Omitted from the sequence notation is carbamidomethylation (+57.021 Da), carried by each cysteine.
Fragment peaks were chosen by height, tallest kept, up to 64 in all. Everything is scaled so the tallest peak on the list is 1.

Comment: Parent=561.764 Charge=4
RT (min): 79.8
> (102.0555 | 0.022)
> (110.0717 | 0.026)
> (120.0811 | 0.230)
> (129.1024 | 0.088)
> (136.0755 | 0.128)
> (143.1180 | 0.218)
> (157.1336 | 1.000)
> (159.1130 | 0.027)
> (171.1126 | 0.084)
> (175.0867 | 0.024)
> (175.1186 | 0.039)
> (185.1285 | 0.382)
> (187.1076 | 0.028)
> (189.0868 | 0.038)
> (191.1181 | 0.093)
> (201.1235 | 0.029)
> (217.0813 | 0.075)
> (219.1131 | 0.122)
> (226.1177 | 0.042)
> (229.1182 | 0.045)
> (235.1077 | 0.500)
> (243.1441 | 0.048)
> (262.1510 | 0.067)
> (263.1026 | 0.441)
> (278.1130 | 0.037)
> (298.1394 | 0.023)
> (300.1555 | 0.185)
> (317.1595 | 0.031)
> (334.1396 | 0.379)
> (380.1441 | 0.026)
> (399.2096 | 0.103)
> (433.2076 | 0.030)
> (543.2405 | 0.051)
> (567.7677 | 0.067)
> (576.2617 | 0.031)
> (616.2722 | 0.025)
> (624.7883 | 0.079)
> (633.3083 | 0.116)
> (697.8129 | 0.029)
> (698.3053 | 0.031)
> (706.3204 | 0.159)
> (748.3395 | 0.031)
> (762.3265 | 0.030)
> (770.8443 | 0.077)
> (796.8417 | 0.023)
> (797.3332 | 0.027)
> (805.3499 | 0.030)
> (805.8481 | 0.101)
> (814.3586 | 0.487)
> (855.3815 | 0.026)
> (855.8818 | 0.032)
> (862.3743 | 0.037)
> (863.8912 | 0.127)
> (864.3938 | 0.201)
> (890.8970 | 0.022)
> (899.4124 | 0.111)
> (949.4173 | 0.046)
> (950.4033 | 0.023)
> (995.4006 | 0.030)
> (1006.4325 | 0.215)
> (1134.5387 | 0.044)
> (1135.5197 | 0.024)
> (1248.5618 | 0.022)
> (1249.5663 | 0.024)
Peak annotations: 175.12 y1 +R, 262.15 y2 +S, 399.21 y3 +H, 633.31 y5 +AY, 317.16 y5^2+, 748.34 y6 +D, 862.37 y7 +N, 949.42 y8 +S, 1006.43 y9 +G, 567.77 y10^2+ +K, 1248.56 y11 +N, 624.79 y11^2+, 706.32 y12^2+ +Y, 770.84 y13^2+ +E, 814.36 y14^2+ +S, 543.24 y14^3+, 863.89 y15^2+ +V, 576.26 y15^3+, 899.41 y16^2+ +A, 185.13 b2 +AL, 300.16 b3 +D, 697.81 y12-17^2+, 762.33 y13-17^2+, 805.35 y14-18^2+, 805.85 y14-17^2+, 855.38 y15-17^2+, 890.90 y16-17^2+, 157.13 a2, 143.12 internal-AV-28, 159.11 internal-VS-28, 171.11 internal-AV, 187.11 internal-VS, 189.09 internal-SE-28, 191.12 internal-FA-28, 201.12 internal-LD-28, 217.08 internal-SE, 219.11 internal-FA, 229.12 internal-LD, 235.11 internal-AY, 243.14 internal-NK, 263.10 internal-DF, 278.11 internal-YN, 334.14 internal-DFA, 380.14 internal-SEY, 433.21 internal-DFAV, 102.06 Imm-E, 110.07 Imm-H, 120.08 Imm-F, 136.08 Imm-Y, 855.88 y15-17^2+ isotope, 864.39 y15^2+ isotope, 1249.57 y11 isotope
Candidates, best first: {"ALDFAVSEYNKGSNDAYHSR": "99%"}
Mods: none
Molecular formula: C97H142N28O34
Calculated mass: 2243.0243 Da
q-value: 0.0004
Protein match: Cystatin-C (Cst3, P21460)
Residues the ladder does not order: A1-L2, A16-Y17

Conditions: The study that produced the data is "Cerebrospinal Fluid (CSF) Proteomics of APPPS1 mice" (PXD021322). Sample: Mus musculus. The sample: material: cerebrospinal fluid; time: adult. Digestion was done with trypsin. Instrument used: Q Exactive. Fragmentation used: HCD.